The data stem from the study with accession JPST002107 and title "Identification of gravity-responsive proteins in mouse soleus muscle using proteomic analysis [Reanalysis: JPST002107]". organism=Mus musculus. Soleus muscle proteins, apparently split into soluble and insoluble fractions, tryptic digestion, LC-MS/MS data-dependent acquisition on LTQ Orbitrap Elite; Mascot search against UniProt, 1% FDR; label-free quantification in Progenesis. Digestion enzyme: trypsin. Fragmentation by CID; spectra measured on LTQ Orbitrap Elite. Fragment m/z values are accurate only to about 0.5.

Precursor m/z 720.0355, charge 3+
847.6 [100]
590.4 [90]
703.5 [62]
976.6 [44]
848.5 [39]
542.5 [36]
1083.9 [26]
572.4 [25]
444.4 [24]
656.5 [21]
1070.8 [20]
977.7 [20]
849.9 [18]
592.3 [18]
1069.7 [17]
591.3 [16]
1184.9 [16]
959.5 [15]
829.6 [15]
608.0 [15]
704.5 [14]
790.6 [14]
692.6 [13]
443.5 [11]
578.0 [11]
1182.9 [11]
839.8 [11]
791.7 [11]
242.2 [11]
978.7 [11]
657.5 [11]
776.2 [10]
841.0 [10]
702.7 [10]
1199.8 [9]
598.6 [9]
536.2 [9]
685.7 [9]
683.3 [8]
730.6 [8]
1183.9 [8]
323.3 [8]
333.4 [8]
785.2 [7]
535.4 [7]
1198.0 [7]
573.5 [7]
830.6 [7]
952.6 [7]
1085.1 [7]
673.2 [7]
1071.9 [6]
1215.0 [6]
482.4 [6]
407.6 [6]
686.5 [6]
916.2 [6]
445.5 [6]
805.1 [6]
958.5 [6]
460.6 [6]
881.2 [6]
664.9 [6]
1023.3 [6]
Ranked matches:
- IKLEQQVDDLEGSLEQE[+57.0215]K, 0.40
- IKLEQQVDDLEGSLEQEK[+57.0215], 0.25
- IKLEQQVDDLEGSLE[+57.0215]QEK, 0.05
Positional isomers that this scan does not fully resolve.
Annotated peaks (best match): y2 (333.4), y3-NH3 (444.4), y3-NH3 iso1 (445.5), b9++ (535.4), y4-H2O (572.4), y4 (590.4), y4 iso1 (591.3), b10++ (592.3), b11++ (656.5), y5 (703.5), y5 iso1 (704.5), b14-H2O++ (776.2), b14++ (785.2), y6 (790.6), b7 (839.8), y7 (847.6), y7 iso1 (848.5), b15++ (849.9), y8-H2O (958.5), y8 (976.6), y8 iso1 (977.7), y17++ (1023.3), b9 (1069.7)